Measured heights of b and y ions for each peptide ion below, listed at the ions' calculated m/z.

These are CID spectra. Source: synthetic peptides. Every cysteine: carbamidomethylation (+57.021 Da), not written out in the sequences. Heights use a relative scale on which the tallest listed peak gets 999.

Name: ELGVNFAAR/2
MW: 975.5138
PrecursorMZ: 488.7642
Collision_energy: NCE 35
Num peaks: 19
175.119 56 y1
243.134 57 b2
246.156 137 y2
289.656 6 y5++
300.155 9 b3
317.193 304 y3
339.190 16 y6++
367.701 93 y7++
399.224 44 b4
424.243 8 y8++
464.262 337 y4
513.267 11 b5
578.305 999 y5
660.335 15 b6
677.373 29 y6
731.372 9 b7
734.394 271 y7
802.409 7 b8
847.478 1 y8

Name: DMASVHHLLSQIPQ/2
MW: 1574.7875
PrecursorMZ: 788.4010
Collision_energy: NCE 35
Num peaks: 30
244.129 999 y2
247.075 6 b2
357.213 164 y3
405.144 28 b4
446.211 15 b8++
468.269 26 y8++
485.272 33 y4
502.753 23 b9++
504.212 47 b5
536.799 10 y9++
546.269 57 b10++
572.304 122 y5
586.333 56 y10++
629.849 32 y11++
641.271 44 b6
666.840 632 b12++
685.388 55 y6
778.330 74 b7
798.472 19 y7
891.414 77 b8
935.531 39 y8
1004.498 280 b9
1072.590 43 y9
1091.530 63 b10
1171.658 24 y10
1219.589 123 b11
1258.690 10 y11
1329.727 4 y12
1332.673 694 b12
1429.726 3 b13

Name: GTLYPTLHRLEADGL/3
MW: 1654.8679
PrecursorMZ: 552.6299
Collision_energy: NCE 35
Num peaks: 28
159.076 14 b2
189.123 12 y2
272.160 16 b3
304.150 6 y3
375.187 8 y4
387.211 2 y7++
435.224 35 b4
442.237 3 b8++
504.230 8 y5
512.283 11 y9++
520.288 46 b9++
532.277 152 b5
562.807 5 y10++
611.333 187 y11++
617.314 6 y6
641.351 23 b11++
676.870 29 b12++
692.865 321 y12++
734.383 64 b13++
746.408 9 b7
749.407 999 y13++
762.894 471 b14++
773.415 21 y7
883.467 1 b8
910.474 2 y8
1023.558 1 y9
1124.606 1 y10
1221.659 1 y11

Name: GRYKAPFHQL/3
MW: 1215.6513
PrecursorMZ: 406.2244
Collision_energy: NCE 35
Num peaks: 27
132.102 31 y1
189.100 1 b3++
199.113 4 y3++
214.130 59 b2
253.148 70 b4++
260.160 87 y2
288.666 623 b5++
321.174 821 y5++
337.193 46 b6++
356.692 422 y6++
377.193 52 b3
397.219 94 y3
410.727 11 b7++
420.740 2 y7++
479.256 999 b8++
502.272 13 y8++
505.288 406 b4
543.286 385 b9++
544.288 451 y4
576.325 358 b5
580.322 1 y9++
641.341 413 y5
673.378 1 b6
712.378 50 y6
820.446 6 b7
840.473 1 y7
957.505 2 b8

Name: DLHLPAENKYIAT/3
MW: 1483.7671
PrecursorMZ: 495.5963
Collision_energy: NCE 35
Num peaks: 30
191.103 46 y2
229.118 19 b2
240.134 1 b4++
288.661 17 b5++
298.176 4 y5++
304.187 4 y3
324.179 51 b6++
355.198 21 y6++
366.177 85 b3
388.701 162 b7++
419.719 14 y7++
445.722 52 b8++
467.250 30 y4
479.261 95 b4
503.764 1 y9++
509.769 31 b9++
560.306 6 y10++
576.314 14 b5
591.301 76 b10++
595.345 22 y5
628.835 17 y11++
647.843 418 b11++
683.362 999 b12++
709.388 69 y6
776.394 108 b7
838.430 10 y7
890.437 26 b8
909.468 1 y8
1018.532 7 b9
1181.595 1 b10

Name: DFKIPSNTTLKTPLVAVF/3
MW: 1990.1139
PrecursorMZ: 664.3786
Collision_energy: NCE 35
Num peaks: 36
263.103 21 b2
265.155 19 y2
301.171 1 b5++
336.192 11 y3
391.198 4 b3
435.260 6 y4
452.232 7 b8++
494.315 6 y9++
502.756 7 b9++
504.282 10 b4
544.839 3 y10++
548.344 4 y5
559.298 17 b10++
595.363 4 y11++
623.346 8 b11++
645.397 26 y6
652.385 18 y12++
673.869 8 b12++
688.366 2 b6
744.427 3 y14++
746.445 6 y7
778.938 41 b14++
802.409 5 b7
828.472 216 b15++
863.991 999 b16++
865.017 281 y16++
874.540 9 y8
903.457 6 b8
913.525 294 b17++
938.551 2 y17++
987.624 5 y9
1004.505 5 b9
1088.671 1 y10
1117.589 6 b10
1556.868 1 b14
1655.937 1 b15

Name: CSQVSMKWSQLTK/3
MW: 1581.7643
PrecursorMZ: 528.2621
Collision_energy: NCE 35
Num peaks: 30
181.126 9 y3++
245.155 16 y4++
248.070 171 b2
248.160 171 y2
361.245 51 y3
376.129 144 b3
411.186 39 b7++
445.758 159 y7++
475.197 137 b4
489.303 120 y4
504.225 95 b8++
511.279 649 y8++
554.795 900 y9++
562.229 52 b5
576.335 262 y5
604.329 617 y10++
611.771 43 b10++
668.313 999 b11++
668.358 999 y11++
693.269 87 b6
711.874 573 y12++
762.414 425 y6
821.364 47 b7
890.509 60 y7
1007.444 4 b8
1021.550 10 y8
1094.476 1 b9
1108.582 10 y9
1207.650 4 y10
1222.534 5 b10

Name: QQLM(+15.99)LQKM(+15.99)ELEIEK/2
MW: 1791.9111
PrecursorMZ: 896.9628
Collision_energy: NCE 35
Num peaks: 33
257.124 9 b2
276.155 176 y2
370.208 159 b3
389.239 360 y3
454.226 29 y7++
517.244 93 b4
517.262 93 b8++
518.273 403 y8++
518.282 403 y4
581.783 88 b9++
582.302 88 y9++
630.328 181 b5
631.366 412 y5
638.325 286 b10++
702.847 224 b11++
712.362 213 y11++
758.387 225 b6
759.389 293 b12++
760.409 473 y6
768.904 368 y12++
823.910 668 b13++
832.934 999 y13++
886.482 80 b7
907.444 206 y7
1035.539 320 y8
1162.559 237 b9
1163.598 296 y9
1275.644 268 b10
1276.682 447 y10
1404.686 340 b11
1423.717 96 y11
1517.770 201 b12
1646.813 95 b13

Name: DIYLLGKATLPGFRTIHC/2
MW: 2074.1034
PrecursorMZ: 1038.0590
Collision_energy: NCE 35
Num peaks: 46
316.107 18 y2
392.182 101 b3
429.191 4 y3
488.279 5 b9++
505.266 101 b4
530.239 6 y4
593.348 3 b11++
601.311 5 y10++
618.350 57 b5
621.858 3 b12++
636.830 5 y11++
675.371 33 b6
686.340 34 y5
695.392 2 b13++
700.877 20 y12++
729.388 51 y13++
773.443 5 b14++
785.930 41 y14++
803.466 18 b7
823.967 10 b15++
833.409 41 y6
842.472 57 y15++
874.503 120 b8
880.509 16 b16++
890.430 46 y7
924.003 86 y16++
949.038 503 b17++
975.551 72 b9
980.545 174 y17++
987.483 999 y8
1088.635 88 b10
1100.567 174 y9
1185.688 9 b11
1201.615 296 y10
1242.709 6 b12
1272.652 406 y11
1389.778 10 b13
1400.747 65 y12
1457.768 247 y13
1545.879 17 b14
1570.852 60 y14
1646.927 10 b15
1683.936 9 y15
1760.010 62 b16
1847.000 1 y16
1897.069 2 b17

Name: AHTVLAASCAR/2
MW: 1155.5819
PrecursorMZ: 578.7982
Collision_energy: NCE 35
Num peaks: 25
175.119 31 y1
209.103 458 b2
246.156 34 y2
310.151 212 b3
318.150 16 y6++
376.208 27 b8++
406.187 206 y3
409.219 173 b4
424.226 24 y8++
456.224 42 b9++
474.750 10 y9++
491.742 25 b10++
493.219 442 y4
522.303 457 b5
543.280 233 y10++
564.256 593 y5
593.341 240 b6
635.293 715 y6
664.378 345 b7
748.377 803 y7
751.410 216 b8
847.445 728 y8
911.440 47 b9
948.493 999 y9
982.477 29 b10

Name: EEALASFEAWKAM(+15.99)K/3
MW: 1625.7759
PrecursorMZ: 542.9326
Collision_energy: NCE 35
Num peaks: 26
183.096 11 y3++
247.144 3 y4++
259.092 6 b2
294.148 3 y2
330.130 2 b3
340.183 2 y5++
365.185 8 y3
375.702 13 y6++
440.223 15 y7++
443.214 2 b4
493.280 4 y4
513.758 62 y8++
514.251 49 b5
557.273 345 y9++
592.792 999 y10++
631.806 1 b11++
649.334 67 y11++
667.325 3 b12++
679.360 2 y5
684.853 94 y12++
740.842 4 b13++
748.351 2 b7
749.374 13 y13++
750.397 3 y6
877.394 1 b8
879.439 1 y7

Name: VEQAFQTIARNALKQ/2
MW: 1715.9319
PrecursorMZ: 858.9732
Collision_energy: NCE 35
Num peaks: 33
275.171 103 y2
357.177 63 b3
388.255 67 y3
428.214 73 b4
457.283 16 y8++
459.293 41 y4
572.809 37 b10++
573.336 74 y5
575.282 86 b5
629.831 82 b11++
645.370 47 y11++
665.349 713 b12++
680.888 65 y12++
703.341 44 b6
721.891 102 b13++
729.437 236 y6
744.918 391 y13++
785.939 279 b14++
800.474 316 y7
804.389 48 b7
913.558 153 y8
917.473 35 b8
988.510 32 b9
1014.605 219 y9
1142.664 175 y10
1144.611 248 b10
1258.654 90 b11
1289.732 114 y11
1329.691 334 b12
1360.770 56 y12
1442.775 999 b13
1488.828 15 y13
1570.870 71 b14

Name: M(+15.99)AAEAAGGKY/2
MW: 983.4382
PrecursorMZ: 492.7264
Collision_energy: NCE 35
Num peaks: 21
182.081 253 y1
219.080 634 b2
248.132 1 y5++
290.117 362 b3
310.176 143 y2
348.172 28 y7++
367.198 151 y3
383.690 18 y8++
402.189 383 b9++
419.159 379 b4
419.209 379 y9++
424.219 694 y4
495.256 4 y5
561.234 353 b6
566.293 629 y6
618.255 123 b7
675.277 274 b8
695.336 819 y7
766.373 999 y8
803.372 392 b9
837.410 120 y9

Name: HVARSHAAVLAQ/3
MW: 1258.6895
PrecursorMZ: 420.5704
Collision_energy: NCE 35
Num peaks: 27
147.076 994 y1
218.114 395 y2
237.135 91 b2
276.156 11 b5++
308.172 56 b3
331.198 106 y3
355.203 52 y7++
380.204 163 b7++
398.719 62 y8++
415.723 999 b8++
430.266 11 y4
465.257 127 b9++
476.770 87 y9++
501.303 52 y5
512.288 225 y10++
551.305 157 b5
557.317 251 b11++
572.340 26 y6
688.364 21 b6
709.399 5 y7
759.401 22 b7
830.438 8 b8
929.506 52 b9
1023.569 47 y10
1042.590 39 b10
1113.628 65 b11
1122.638 12 y11